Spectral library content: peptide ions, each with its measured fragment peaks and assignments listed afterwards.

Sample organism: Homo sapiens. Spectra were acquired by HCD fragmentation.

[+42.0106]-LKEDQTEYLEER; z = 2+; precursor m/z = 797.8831
x=175.119 y=17 y(1)
x=185.164 y=6
x=199.107 y=5
x=213.160 y=6
x=216.097 y=3 int. DQ-CO
x=232.140 y=5
x=235.144 y=5
x=244.092 y=3 int. DQ
x=245.096 y=4
x=267.169 y=9 b(2)-NH3
x=272.159 y=3
x=282.143 y=4
x=284.196 y=54 b(2)
x=300.155 y=9
x=304.161 y=18 y(2)
x=413.239 y=17 b(3)
x=415.183 y=6
x=433.203 y=17 y(3)
x=528.268 y=6 b(4)
x=543.241 y=4
x=546.288 y=16 y(4)
x=553.261 y=4
x=560.276 y=5
x=591.272 y=5
x=656.322 y=3 b(5)
x=672.335 y=3
x=673.340 y=4
x=675.303 y=7
x=704.355 y=8
x=709.350 y=22 y(5)
x=732.334 y=5
x=741.337 y=8
x=746.340 y=14
x=788.879 y=6 precursor-H2O++
x=789.371 y=7 precursor-NH3++
x=803.424 y=6
x=817.378 y=9
x=838.393 y=18 y(6)
x=849.390 y=3
x=850.388 y=7
x=860.377 y=4
x=874.461 y=9
x=902.479 y=6
x=929.406 y=3
x=939.440 y=29 y(7)
x=945.439 y=4
x=946.440 y=6
x=950.432 y=3
x=982.423 y=5
x=1044.561 y=3
x=1049.482 y=5 b(8)
x=1050.477 y=10 y(8)-NH3
x=1051.462 y=5
x=1067.497 y=19 y(8)
x=1075.490 y=3
x=1131.607 y=3
x=1164.530 y=3
x=1165.508 y=4 y(9)-NH3
x=1182.525 y=44 y(9)
x=1218.625 y=3
x=1252.671 y=3
x=1293.557 y=15 y(10)-H2O
x=1311.567 y=100 y(10)
x=1333.652 y=8
Probability: 95%

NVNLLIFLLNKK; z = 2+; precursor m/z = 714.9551
x=110.072 y=10
x=120.082 y=27 Imm-F
x=127.088 y=5
x=129.103 y=27 y(1)-H2O
x=130.087 y=14 y(1)-NH3
x=133.087 y=19
x=136.077 y=15
x=141.103 y=13
x=147.114 y=20 y(1)
x=169.098 y=13
x=175.120 y=15
x=185.166 y=5
x=186.125 y=100 a(2)
x=197.130 y=5
x=199.183 y=11 int. LL-CO
x=200.141 y=18 int. NL-CO
x=214.120 y=73 b(2)
x=215.141 y=10
x=223.157 y=6
x=226.120 y=6
x=227.177 y=13 int. LL
x=228.136 y=23 int. NL
x=234.125 y=14
x=243.147 y=6 int. NK
x=251.152 y=6
x=261.161 y=5 int. IF
x=262.118 y=8
x=263.142 y=10
x=275.209 y=6 y(2)
x=279.137 y=6
x=300.169 y=5 a(3)
x=327.205 y=9 int. VNL
x=328.163 y=67 b(3)
x=341.221 y=18 int. NLL
x=374.246 y=13 int. LIF
x=389.252 y=24 y(3)
x=390.181 y=9
x=413.254 y=11 a(4)
x=441.247 y=50 b(4)
x=447.258 y=5
x=454.305 y=6 int. NLLI
x=487.332 y=13 int. LLIF
x=502.337 y=20 y(4)
x=509.312 y=10
x=523.106 y=6
x=537.310 y=14 b(5)-NH3
x=554.337 y=17 b(5)
x=608.399 y=19 y(10)++
x=615.424 y=17 y(5)
x=650.391 y=10 b(6)-NH3
x=657.930 y=11 y(11)++
x=662.927 y=12
x=679.348 y=6
x=702.421 y=6
x=762.492 y=67 y(6)
x=789.438 y=5
x=792.438 y=11
x=815.500 y=6
x=875.573 y=83 y(7)
x=988.659 y=68 y(8)
x=1037.609 y=22
x=1101.758 y=22
x=1198.768 y=5 y(10)-NH3
x=1215.788 y=72 y(10)
Probability: 99%